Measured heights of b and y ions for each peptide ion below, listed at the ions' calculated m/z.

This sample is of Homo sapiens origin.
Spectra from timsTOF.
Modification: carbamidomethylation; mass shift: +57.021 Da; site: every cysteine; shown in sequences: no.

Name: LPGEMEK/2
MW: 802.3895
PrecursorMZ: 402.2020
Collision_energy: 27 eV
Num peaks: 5
268.166 17 b3
407.196 29 y3
536.238 31 y4
593.260 100 y5
690.313 31 y6

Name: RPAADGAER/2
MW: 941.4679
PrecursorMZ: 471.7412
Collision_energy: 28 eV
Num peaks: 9
375.199 35 y3
396.235 31 b4
432.220 49 y4
511.262 60 b5
618.284 100 y6
639.321 43 b7
689.321 41 y7
768.363 28 b8
786.374 52 y8

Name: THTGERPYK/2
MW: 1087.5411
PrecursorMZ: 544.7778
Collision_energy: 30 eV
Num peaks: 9
239.114 49 b2
310.176 100 y2
340.162 36 b3
407.229 31 y3
563.330 36 y4
692.373 40 y5
749.394 37 y6
850.442 86 y7
942.443 37 b8

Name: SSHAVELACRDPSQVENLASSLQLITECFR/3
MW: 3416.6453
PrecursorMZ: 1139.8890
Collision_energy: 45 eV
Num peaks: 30
322.187 42 y2
383.167 14 b4
482.218 32 y3
590.313 49 y9++
611.261 100 y4
611.278 52 b6
613.783 14 b11++
712.308 26 y5
724.362 56 b7
769.854 48 b14++
795.400 26 b8
819.389 42 b15++
825.392 36 y6
826.427 31 y14++
883.910 41 b16++
938.476 43 y7
940.483 49 y16++
940.931 15 b17++
997.473 47 b18++
1032.992 54 b19++
1066.535 39 y8
1111.531 43 b10
1120.024 19 b21++
1179.619 14 y9
1226.558 17 b11
1266.651 22 y10
1347.652 38 y23++
1353.679 28 b25++
1353.683 49 y11
1424.720 59 y12

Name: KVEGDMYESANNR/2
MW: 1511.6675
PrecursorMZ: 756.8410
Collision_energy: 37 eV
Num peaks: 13
357.213 72 b3
414.235 52 b4
529.262 47 b5
561.274 49 y5
660.302 35 b6
690.317 100 y6
853.380 8 y7
952.408 55 b8
984.420 23 y8
1110.477 33 b10
1156.469 13 y10
1285.511 41 y11
1384.580 58 y12

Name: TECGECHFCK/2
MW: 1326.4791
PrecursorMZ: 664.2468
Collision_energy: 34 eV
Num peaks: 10
231.098 11 b2
307.143 100 y2
391.128 41 b3
454.212 42 y3
591.271 34 y4
751.301 45 y5
880.344 29 y6
937.365 32 y7
1021.350 29 b8
1097.396 41 y8

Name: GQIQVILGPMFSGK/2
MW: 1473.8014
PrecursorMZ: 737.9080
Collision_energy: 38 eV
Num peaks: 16
291.166 39 y3
299.171 39 b3
427.230 43 b4
438.235 19 y4
526.298 30 b5
569.275 44 y5
639.382 32 b6
666.328 24 y6
723.349 79 y7
752.466 28 b7
809.488 25 b8
836.433 60 y8
949.518 100 y9
1048.586 58 y10
1176.645 53 y11
1184.650 39 b11

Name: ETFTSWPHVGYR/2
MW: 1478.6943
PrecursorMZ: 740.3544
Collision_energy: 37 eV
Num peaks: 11
378.166 28 b3
395.204 11 y3
479.214 20 b4
494.272 13 y4
631.331 25 y5
728.384 100 y6
752.325 17 b6
849.378 17 b7
914.463 18 y7
1001.495 37 y8
1085.505 32 b9

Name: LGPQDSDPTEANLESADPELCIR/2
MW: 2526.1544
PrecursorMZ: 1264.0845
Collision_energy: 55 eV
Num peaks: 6
713.310 91 b7
787.413 100 y6
902.440 81 y7
973.477 51 y8
1111.490 40 b11
1189.552 93 y10

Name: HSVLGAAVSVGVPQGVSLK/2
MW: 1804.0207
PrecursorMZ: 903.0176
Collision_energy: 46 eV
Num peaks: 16
225.098 36 b2
324.167 45 b3
437.251 27 b4
503.319 36 y5
565.309 33 b6
636.346 30 b7
728.430 74 y7
735.415 21 b8
827.499 33 y8
884.520 27 y9
921.515 48 b10
1070.620 27 y11
1077.605 32 b12
1169.689 100 y12
1240.726 24 y13
1368.785 23 y15

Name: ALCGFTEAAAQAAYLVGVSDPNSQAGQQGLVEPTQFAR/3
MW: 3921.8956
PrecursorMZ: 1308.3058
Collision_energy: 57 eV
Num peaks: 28
345.159 45 b3
393.224 100 y3
521.283 42 y4
622.331 6 y5
650.297 38 b6
715.873 35 y13++
719.383 34 y6
779.339 26 b7
815.421 29 y15++
848.426 34 y7
850.376 5 b8
858.937 53 y16++
921.413 21 b9
947.495 17 y8
964.485 43 y18++
992.451 26 b10
1060.579 27 y9
1065.514 21 y20++
1117.600 26 y10
1120.509 6 b11
1143.559 20 y22++
1191.546 35 b12
1245.659 32 y11
1366.686 55 y26++
1425.647 47 b14
1501.776 19 y14
1629.834 15 y15
1637.799 23 b16

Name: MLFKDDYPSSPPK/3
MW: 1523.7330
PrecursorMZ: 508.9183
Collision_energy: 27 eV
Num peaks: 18
244.166 52 y2
245.132 39 b2
306.671 41 y6++
341.218 64 y3
428.250 48 y4
515.282 30 y5
520.295 30 b4
567.277 46 y10++
612.335 100 y6
635.322 21 b5
640.812 39 y11++
641.295 74 b11++
750.349 44 b6
775.398 29 y7
890.425 31 y8
913.412 56 b7
1005.452 26 y9
1133.547 20 y10